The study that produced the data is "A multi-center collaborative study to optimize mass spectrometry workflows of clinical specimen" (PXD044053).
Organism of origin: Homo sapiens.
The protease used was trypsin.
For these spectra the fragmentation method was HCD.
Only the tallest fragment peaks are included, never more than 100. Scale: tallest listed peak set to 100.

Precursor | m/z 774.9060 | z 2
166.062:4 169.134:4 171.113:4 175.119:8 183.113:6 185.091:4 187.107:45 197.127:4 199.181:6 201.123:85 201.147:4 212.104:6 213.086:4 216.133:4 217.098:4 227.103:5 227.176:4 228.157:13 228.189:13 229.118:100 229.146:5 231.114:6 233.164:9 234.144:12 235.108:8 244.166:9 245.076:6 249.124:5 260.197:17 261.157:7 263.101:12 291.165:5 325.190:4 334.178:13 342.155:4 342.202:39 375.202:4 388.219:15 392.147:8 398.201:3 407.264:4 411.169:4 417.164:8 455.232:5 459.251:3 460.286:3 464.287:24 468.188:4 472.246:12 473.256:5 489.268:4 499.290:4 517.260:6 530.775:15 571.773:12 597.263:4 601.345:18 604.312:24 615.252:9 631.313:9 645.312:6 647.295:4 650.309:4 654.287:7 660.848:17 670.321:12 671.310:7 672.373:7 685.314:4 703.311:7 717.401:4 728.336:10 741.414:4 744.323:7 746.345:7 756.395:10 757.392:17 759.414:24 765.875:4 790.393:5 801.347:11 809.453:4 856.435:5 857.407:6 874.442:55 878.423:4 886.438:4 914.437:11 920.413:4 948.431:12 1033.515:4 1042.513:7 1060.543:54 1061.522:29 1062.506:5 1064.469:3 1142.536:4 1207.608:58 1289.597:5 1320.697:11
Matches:
1. DLLFK[+58.0055]DSAHGFLK (medium, 75%)
2. anything else (very low, 25%)
Annotation: y2 at 260.20, y3 at 407.26, y4 at 464.29, y5 at 601.35, y6 at 672.37, y7 at 759.41, y8 at 874.44, y9 at 1060.54, y9^2 at 530.78, y10 at 1207.61, y10^2 at 604.31, y11 at 1320.70, y11^2 at 660.85, y12^2 at 717.40, b2 at 229.12, b3 at 342.20, b4 at 489.27, b6 at 790.39, b10 at 1142.54, b10^2 at 571.77, b11^2 at 645.31, y8-18 at 856.44, y8-17 at 857.41, a2 at 201.12, internal LL-28 at 199.18, internal LL at 227.18, internal FK[+58.0055] at 334.18, internal HGF at 342.16